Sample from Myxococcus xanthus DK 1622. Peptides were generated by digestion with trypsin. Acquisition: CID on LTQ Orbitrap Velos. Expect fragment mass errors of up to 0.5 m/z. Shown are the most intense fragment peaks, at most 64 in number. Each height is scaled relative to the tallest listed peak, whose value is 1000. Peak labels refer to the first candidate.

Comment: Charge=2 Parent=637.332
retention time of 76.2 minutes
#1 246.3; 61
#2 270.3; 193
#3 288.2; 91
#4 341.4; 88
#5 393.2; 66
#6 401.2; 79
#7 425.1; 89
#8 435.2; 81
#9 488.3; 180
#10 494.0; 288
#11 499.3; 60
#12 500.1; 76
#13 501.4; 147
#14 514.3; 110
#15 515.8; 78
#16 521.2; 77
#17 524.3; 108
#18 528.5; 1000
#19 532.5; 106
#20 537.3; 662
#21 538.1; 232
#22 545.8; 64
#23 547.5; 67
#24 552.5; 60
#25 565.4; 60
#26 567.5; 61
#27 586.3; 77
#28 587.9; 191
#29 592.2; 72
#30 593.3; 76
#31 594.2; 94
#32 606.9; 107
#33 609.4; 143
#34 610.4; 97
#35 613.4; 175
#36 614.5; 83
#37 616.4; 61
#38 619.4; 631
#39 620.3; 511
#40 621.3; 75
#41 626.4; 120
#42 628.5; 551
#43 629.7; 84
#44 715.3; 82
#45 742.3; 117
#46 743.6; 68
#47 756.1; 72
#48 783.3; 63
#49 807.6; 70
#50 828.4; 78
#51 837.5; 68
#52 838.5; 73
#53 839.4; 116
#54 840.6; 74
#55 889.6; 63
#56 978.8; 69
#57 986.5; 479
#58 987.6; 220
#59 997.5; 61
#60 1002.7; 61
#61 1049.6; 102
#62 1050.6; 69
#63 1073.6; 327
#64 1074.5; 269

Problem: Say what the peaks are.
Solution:
- 586.3: y4+
- 742.3: y6+ +VG
- 889.6: y7+ +F
- 986.5: y8+ +P
- 494.0: y8++
- 1073.6: y9+ +S
- 537.3: y9++
- 587.9: y10++ +T
- 288.2: b3+ +VTS
- 626.4: y5-NH3+
- 528.5: y9-H2O++
- 270.3: b3-H2O+
- 514.3: b5-H2O+
- 613.4: b6-H2O+
- 628.5: parent-H2O++
- 614.5: b6-H2O+ isotope
- 987.6: y8+ isotope
- 1074.5: y9+ isotope

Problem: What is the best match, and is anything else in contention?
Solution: VTSPFVGTFYR, 0.99

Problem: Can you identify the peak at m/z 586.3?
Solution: m/z 586.3 is y4+: the last 4 residues (TFYR), charge 1+.

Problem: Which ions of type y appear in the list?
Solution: y4, y6, y7, y8, y9 and y10.